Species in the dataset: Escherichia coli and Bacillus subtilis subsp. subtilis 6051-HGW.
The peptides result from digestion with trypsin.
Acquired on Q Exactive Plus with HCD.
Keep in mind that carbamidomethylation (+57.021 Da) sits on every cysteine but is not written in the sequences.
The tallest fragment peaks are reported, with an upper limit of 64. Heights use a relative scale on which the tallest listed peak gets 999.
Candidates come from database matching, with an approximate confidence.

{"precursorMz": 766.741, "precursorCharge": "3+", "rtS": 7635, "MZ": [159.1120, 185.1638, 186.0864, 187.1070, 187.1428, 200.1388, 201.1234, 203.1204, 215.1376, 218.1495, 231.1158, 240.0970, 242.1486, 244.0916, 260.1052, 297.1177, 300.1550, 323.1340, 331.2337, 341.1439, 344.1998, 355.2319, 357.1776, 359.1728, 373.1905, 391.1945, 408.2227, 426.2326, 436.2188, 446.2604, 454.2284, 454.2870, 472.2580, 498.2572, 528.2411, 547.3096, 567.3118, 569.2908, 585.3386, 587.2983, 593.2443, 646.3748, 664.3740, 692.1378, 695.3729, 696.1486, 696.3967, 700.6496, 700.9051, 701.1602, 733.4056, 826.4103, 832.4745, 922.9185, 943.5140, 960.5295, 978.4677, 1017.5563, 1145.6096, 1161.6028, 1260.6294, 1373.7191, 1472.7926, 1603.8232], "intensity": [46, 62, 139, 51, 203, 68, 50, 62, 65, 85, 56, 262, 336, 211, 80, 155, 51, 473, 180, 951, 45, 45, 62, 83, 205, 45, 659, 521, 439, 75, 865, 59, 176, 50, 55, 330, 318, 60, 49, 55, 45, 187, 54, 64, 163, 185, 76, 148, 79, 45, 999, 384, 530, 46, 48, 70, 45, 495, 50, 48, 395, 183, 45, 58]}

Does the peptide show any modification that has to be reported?
Yes. Modification entry: cyclisation to pyroglutamate on the N-terminus.

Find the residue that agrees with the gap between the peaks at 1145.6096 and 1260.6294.
Measured gap 115.0198 versus residue mass 115.0269: a match to aspartate (D).

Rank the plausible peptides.
[Gln->pyro-Glu]-QQTILQMVIDQGQVSVTDLAK [0.99]

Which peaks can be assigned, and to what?
733.4056 = y7; 341.1439 = b3; 454.2284 = b4; 408.2227 = y8-NH3^2; 832.4745 = y8; 426.2326 = a4; 1017.5563 = y10; 323.1340 = b3-H2O; 436.2188 = b4-H2O; 1260.6294 = y12; 826.4103 = b7; 242.1486 = int(LQ); 547.3096 = y5; 567.3118 = b5; 240.0970 = b2; 244.0916 = int(DQ); 373.1905 = int(LQM); 187.1428 = int(TI-CO); 646.3748 = y6; 1373.7191 = y13; 331.2337 = y3; 472.2580 = y9-NH3^2; 695.3729 = b6; 186.0864 = int(QG); 218.1495 = y2; 359.1728 = int(QMV); 260.1052 = int(QM); 446.2604 = y4; 960.5295 = y9; 200.1388 = y2-H2O; 215.1376 = int(TI); 203.1204 = int(MV-CO); 357.1776 = int(IDQ); 1603.8232 = y15; 231.1158 = int(MV); 187.1070 = int(VS); 300.1550 = int(DLA); 201.1234 = y2-NH3; 1145.6096 = y11; 943.5140 = y9-NH3; 159.1120 = int(VS-CO); 344.1998 = int(MVI); 355.2319 = int(ILQ); 1472.7926 = y14

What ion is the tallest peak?
Peak at m/z 733.4056, assigned y7: the last 7 residues (SVTDLAK), charge 1+.